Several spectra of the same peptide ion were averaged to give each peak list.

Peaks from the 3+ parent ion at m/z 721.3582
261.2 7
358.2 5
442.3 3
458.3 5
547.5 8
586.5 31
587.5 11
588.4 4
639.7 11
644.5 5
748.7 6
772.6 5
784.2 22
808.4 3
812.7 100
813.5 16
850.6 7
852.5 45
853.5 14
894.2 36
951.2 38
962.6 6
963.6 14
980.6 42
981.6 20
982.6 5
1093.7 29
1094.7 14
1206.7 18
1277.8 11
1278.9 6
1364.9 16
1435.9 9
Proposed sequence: FNNYGMASALIQHEWRPK - 0.99
Bonds covered: 12 of 17 | Order not shown by the fragments: F1-N2, H13-E14, W15-K18
Peak labels:
812.7 y14^2
852.5 y6
980.6 y7
951.2 y16^2
894.2 y15^2
586.5 y4
1093.7 y8
784.2 y13^2
981.6 y7+i
1206.7 y9
1364.9 y11
853.5 y6+i
1094.7 y8+i
963.6 y7-17
639.7 y10^2
1277.8 y10
587.5 y4+i
1435.9 y12
547.5 y8^2
962.6 y7-18
1278.9 y10+i

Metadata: Biological source: Zea mays. Fragment ions were generated by HCD. Low-resolution MS/MS; allow 0.5 m/z on fragment masses.